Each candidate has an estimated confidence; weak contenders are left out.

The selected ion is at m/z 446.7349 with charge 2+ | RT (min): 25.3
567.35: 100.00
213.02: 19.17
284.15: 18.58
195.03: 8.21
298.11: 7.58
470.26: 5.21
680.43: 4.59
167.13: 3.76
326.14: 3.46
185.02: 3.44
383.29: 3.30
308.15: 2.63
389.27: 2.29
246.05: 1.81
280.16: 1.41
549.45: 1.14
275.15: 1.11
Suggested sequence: (+27.99)-SPLPSHAR
Confidence: tentative
Competing matches: S(+27.99)PLPSHAR (tentative)
Localization is not certain.
Measured neutral mass: 891.455 Da
Peak labels (best match):
| m/z | ion |
|---|---|
| 185.02 | a2 |
| 195.03 | b2-H2O |
| 213.02 | b2 |
| 284.15 | y5 2+ |
| 298.11 | a3 |
| 308.15 | b3-H2O |
| 326.14 | b3 |
| 383.29 | y3 |
| 389.27 | y7 2+ |
| 470.26 | y4 |
| 567.35 | y5 |
| 680.43 | y6 |

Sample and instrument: The study covers Mus musculus and Rattus norvegicus. Sample details: material: brain membrane fraction; treatment: affinity purification with anti-GBRG2; method: Orbitrap Elite, CID top10. Digestion of the proteins employed trypsin. Fragment tolerance: 0.5 m/z.